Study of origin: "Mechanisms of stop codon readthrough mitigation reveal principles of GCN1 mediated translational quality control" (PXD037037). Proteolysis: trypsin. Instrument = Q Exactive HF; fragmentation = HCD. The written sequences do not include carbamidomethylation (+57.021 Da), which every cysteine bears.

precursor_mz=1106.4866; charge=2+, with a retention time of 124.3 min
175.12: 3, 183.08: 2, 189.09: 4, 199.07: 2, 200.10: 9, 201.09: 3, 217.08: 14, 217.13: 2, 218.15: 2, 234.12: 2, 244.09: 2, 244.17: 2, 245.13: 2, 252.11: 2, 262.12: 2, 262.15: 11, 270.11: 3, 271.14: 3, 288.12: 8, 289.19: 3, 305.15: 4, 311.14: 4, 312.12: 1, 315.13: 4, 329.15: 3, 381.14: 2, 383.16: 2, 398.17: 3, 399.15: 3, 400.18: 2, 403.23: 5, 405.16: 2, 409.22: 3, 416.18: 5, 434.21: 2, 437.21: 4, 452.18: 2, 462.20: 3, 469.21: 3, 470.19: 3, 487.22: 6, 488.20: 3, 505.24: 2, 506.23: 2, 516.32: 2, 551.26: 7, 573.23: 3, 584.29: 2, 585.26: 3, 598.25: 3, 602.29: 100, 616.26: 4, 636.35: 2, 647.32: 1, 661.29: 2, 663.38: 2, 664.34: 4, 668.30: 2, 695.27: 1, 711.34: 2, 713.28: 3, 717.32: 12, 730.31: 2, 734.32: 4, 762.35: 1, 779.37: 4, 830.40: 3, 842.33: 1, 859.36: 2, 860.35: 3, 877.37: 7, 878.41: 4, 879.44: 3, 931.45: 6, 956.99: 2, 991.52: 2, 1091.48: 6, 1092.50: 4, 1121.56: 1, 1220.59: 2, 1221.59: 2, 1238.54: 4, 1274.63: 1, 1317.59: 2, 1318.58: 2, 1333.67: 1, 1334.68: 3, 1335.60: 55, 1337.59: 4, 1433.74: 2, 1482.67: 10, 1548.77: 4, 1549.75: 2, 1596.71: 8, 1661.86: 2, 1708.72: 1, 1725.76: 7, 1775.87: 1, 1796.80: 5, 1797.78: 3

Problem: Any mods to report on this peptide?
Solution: No, none to report.

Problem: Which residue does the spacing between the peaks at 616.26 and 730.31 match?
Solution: Difference 114.05, in line with asparagine (N) (residue mass 114.04).

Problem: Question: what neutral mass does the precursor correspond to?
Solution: Using (m/z − 1.00728) × 2, the mass is 2210.959 Da.

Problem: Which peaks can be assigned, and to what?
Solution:
175.12	y1
262.15	y2
505.24	y4
602.29	y5
717.32	y6
830.40	y7
931.45	y8
1091.48	y9
1238.54	y10
1335.60	y11
668.30	y11(2+)
1482.67	y12
1596.71	y13
1725.76	y14
1796.80	y15
217.08	b2
288.12	b3
416.18	b4
487.22	b5
616.26	b6
730.31	b7
877.37	b8
245.13	y2-17
585.26	y5-17
1317.59	y11-18
1318.58	y11-17
1708.72	y14-17
199.07	b2-18
270.11	b3-18
398.17	b4-18
399.15	b4-17
469.21	b5-18
470.19	b5-17
598.25	b6-18
713.28	b7-17
859.36	b8-18
860.35	b8-17
189.09	a2
183.08	internal-EA-18
200.10	internal-AQ
201.09	internal-EA
234.12	internal-NF-28
244.09	internal-EN
262.12	internal-NF
271.14	internal-AQA
311.14	internal-EAQ-18
315.13	internal-AEN
329.15	internal-EAQ
400.18	internal-EAQA
405.16	internal-PFC
462.20	internal-AENF
734.32	internal-PFCTID

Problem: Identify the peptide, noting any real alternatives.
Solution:
1) SEAQAENFPFCTIDPNESR, near certain, 99%

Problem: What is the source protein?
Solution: Obg-like ATPase 1 (ola-1, P91917, Caenorhabditis elegans), residues 44 to 62.

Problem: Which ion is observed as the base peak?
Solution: What appears at m/z 602.29 is y5, namely the last 5 residues (PNESR), charge 1+.

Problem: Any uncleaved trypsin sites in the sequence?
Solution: No site was missed.